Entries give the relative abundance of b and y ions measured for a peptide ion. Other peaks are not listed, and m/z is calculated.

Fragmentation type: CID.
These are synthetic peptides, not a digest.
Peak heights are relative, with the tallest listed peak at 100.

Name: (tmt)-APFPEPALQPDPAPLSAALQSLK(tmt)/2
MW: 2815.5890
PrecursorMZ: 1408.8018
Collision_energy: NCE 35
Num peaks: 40
489.360 3 y2
545.328 10 b3
576.392 8 y3
642.381 1 b4
704.450 6 y4
712.937 1 y12^2
770.451 2 y13^2
771.424 30 b5
817.534 8 y5
818.977 4 y14^2
868.477 2 b6
883.006 1 y15^2
888.572 10 y6
939.514 12 b7
959.609 7 y7
975.067 3 y17^2
1023.593 8 y18^2
1046.641 10 y8
1052.598 18 b8
1088.115 3 y19^2
1136.641 16 y20^2
1159.725 2 y9
1180.656 52 b9
1210.175 5 y21^2
1256.778 32 y10
1258.702 34 y22^2
1277.709 3 b10
1327.815 5 y11
1392.736 28 b11
1424.867 100 y12
1489.789 2 b12
1539.894 5 y13
1560.826 10 b13
1636.947 64 y14
1765.006 6 y15
1770.963 3 b15
1878.090 5 y16
1929.032 2 b17
1949.127 1 y17
2000.069 2 b18

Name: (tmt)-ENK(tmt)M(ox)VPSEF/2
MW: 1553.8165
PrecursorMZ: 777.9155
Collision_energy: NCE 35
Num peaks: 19
295.129 2 y2
359.213 12 b1
382.161 2 y3
473.256 5 b2
479.214 55 y4
489.278 30 b4^2
538.812 85 b5^2
541.791 2 y7^2
578.282 5 y5
587.339 14 b6^2
598.813 12 y8^2
630.855 23 b7^2
695.376 100 b8^2
725.317 5 y6
830.514 9 b3
977.549 10 b4
1076.617 54 b5
1082.575 4 y7
1196.618 10 y8

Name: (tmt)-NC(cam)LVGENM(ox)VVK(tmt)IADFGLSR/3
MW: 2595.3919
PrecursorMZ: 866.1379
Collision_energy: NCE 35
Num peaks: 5
579.325 85 y5
716.396 8 b4
847.977 15 y13^2
941.009 8 y15^2
1009.544 100 b14^2

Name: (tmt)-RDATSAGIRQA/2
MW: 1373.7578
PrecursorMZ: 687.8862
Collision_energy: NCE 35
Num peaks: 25
272.664 1 y5^2
374.215 3 y3
380.711 3 b5^2
386.271 15 b1
402.222 38 y8^2
416.230 3 b6^2
444.740 4 b7^2
487.299 6 y4
495.254 3 y10^2
501.298 46 b2
544.320 8 y5
572.335 17 b3
579.333 63 b9^2
615.357 10 y6
643.362 100 b10^2
673.383 10 b4
702.389 6 y7
760.415 1 b5
803.437 7 y8
831.452 6 b6
874.474 52 y9
888.474 6 b7
989.501 34 y10
1001.558 10 b8
1157.659 1 b9

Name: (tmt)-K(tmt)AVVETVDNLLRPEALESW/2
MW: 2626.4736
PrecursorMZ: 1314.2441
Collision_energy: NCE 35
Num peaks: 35
587.428 28 b1
658.465 24 b2
707.919 6 b9^2
757.534 24 b3
764.461 8 b10^2
821.003 3 b11^2
821.925 2 y14^2
831.388 7 y7
856.602 20 b4
899.054 22 b12^2
947.580 2 b13^2
985.645 30 b5
987.489 13 y8
1012.101 36 b14^2
1021.034 2 y18^2
1047.620 6 b15^2
1086.692 17 b6
1100.573 7 y9
1104.162 14 b16^2
1168.683 64 b17^2
1185.761 13 b7
1212.199 20 b18^2
1213.658 9 y10
1300.788 44 b8
1327.700 100 y11
1414.831 9 b9
1442.727 11 y12
1527.915 9 b10
1541.796 12 y13
1640.999 11 b11
1642.844 22 y14
1771.886 12 y15
1797.100 11 b12
1870.954 17 y16
1970.023 10 y17

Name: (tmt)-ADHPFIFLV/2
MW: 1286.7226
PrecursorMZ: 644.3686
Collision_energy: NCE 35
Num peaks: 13
231.170 2 y2
378.239 1 y3
399.211 9 b5^2
416.234 2 b2
455.753 47 b6^2
491.323 2 y4
529.287 100 b7^2
553.293 14 b3
585.829 82 b8^2
735.444 5 y6
797.414 5 b5
910.498 8 b6
1057.567 3 b7

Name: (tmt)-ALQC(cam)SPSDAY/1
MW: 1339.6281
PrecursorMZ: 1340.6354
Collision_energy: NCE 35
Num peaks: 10
414.291 3 b2
542.350 9 b3
552.230 2 y5
702.381 12 b4
789.413 23 b5
927.351 1 y8
973.497 4 b7
1040.435 2 y9
1088.524 100 b8
1159.562 39 b9

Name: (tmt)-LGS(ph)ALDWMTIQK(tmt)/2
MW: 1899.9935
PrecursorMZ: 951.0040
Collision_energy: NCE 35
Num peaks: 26
343.254 7 b1
376.276 38 y1
400.276 9 b2
504.334 19 y2
518.297 3 y6^2
567.274 4 b3
575.810 4 y7^2
617.418 10 y3
632.352 3 y8^2
638.311 7 b4
667.871 3 y9^2
718.466 24 y4
751.395 20 b5
849.507 33 y5
866.422 68 b6
1035.586 100 y6
1052.502 7 b7
1150.613 24 y7
1183.542 6 b8
1263.697 16 y8
1284.590 2 b9
1334.734 31 y9
1397.674 2 b10
1501.732 5 y10
1525.732 11 b11
1558.754 2 y11

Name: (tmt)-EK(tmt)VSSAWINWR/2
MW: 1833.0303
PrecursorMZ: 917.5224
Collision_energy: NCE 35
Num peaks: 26
359.213 7 b1
361.198 5 y2
475.241 16 y3
495.305 3 b5^2
530.824 22 b6^2
588.325 11 y4
623.863 30 b7^2
680.405 28 b8^2
716.471 30 b2
737.427 65 b9^2
738.420 100 y10^2
774.405 20 y5
815.539 28 b3
830.467 35 b10^2
845.442 13 y6
902.571 38 b4
932.474 18 y7
989.603 7 b5
1019.506 36 y8
1060.640 25 b6
1118.574 22 y9
1246.720 27 b7
1359.804 31 b8
1473.847 24 b9
1475.832 13 y10
1659.926 24 b10

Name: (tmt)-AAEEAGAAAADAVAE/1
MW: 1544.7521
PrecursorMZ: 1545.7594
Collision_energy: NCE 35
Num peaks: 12
501.287 8 b3
630.330 18 b4
701.367 18 b5
758.388 23 b6
829.425 38 b7
900.462 50 b8
971.500 46 b9
1042.537 28 b10
1157.564 100 b11
1228.601 61 b12
1327.669 88 b13
1398.706 48 b14

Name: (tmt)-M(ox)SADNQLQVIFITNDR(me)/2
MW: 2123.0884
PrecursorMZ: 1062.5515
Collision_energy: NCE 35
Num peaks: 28
377.206 6 b1
418.204 3 y3
519.252 14 y4
535.275 2 b3
616.854 8 y10^2
632.336 15 y5
650.302 32 b4
764.345 5 b5
779.405 46 y6
795.418 1 y13^2
874.452 1 y15^2
892.403 38 b6
991.557 19 y8
1005.487 17 b7
1119.616 21 y9
1133.546 14 b8
1232.614 41 b9
1345.698 31 b10
1360.758 12 y11
1474.801 100 y12
1492.767 12 b11
1589.828 9 y13
1605.851 13 b12
1660.865 6 y14
1706.898 2 b13
1747.897 11 y15
1820.941 1 b14
1935.968 12 b15

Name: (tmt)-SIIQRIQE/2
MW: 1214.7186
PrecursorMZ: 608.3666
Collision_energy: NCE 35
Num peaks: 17
276.119 4 y2
317.202 15 b1
337.185 1 y5^2
389.203 1 y3
414.269 33 b5^2
430.286 25 b2
450.269 1 y7^2
470.811 18 b6^2
534.840 48 b7^2
543.370 100 b3
545.304 12 y4
671.429 18 b4
673.363 10 y5
786.447 25 y6
827.530 3 b5
899.531 15 y7
940.614 3 b6